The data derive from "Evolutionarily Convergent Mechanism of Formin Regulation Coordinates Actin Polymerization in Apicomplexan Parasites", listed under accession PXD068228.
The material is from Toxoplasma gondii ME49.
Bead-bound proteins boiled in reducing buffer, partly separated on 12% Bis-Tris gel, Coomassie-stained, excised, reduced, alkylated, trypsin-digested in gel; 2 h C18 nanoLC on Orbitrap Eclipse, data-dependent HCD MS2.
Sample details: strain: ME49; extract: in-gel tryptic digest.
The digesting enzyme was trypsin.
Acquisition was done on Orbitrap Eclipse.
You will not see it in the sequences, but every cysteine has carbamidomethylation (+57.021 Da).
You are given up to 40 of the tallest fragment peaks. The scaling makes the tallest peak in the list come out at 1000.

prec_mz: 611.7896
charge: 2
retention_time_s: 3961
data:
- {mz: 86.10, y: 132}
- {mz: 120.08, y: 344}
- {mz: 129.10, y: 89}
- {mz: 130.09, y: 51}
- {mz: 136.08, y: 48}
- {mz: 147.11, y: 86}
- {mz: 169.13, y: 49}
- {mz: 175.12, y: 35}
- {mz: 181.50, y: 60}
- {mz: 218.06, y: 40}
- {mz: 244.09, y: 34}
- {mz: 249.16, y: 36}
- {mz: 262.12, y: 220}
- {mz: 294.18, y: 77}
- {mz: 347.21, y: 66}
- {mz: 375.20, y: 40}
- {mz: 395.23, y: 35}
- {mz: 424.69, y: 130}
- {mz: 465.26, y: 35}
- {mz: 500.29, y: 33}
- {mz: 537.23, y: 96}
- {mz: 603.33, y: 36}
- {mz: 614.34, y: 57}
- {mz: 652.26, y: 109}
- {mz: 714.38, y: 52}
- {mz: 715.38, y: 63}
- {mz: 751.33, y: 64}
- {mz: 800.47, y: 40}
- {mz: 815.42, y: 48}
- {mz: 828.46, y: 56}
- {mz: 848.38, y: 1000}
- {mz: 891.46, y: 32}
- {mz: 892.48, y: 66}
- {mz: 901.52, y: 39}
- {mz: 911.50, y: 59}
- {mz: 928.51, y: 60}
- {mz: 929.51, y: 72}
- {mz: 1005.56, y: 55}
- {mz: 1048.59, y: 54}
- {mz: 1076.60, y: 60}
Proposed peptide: GGFIPVDACMR (99%)
Modified residues: only the fixed ones
Matched intensity: 59%
Backbone bonds with an ion: 6 of 10
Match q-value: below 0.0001
Measured neutral mass: 1221.565 Da
Order not fixed by the main ion series: G1-F3, A8-M10
Peak assignments: y1 at 175.12 | y4 at 537.23 | y5 at 652.26 | y6 at 751.33 | y7 at 848.38 | y7^2+ at 424.69 | b3 at 262.12 | b4 at 375.20 | a4 at 347.21 | L/I immonium at 86.10 | F immonium at 120.08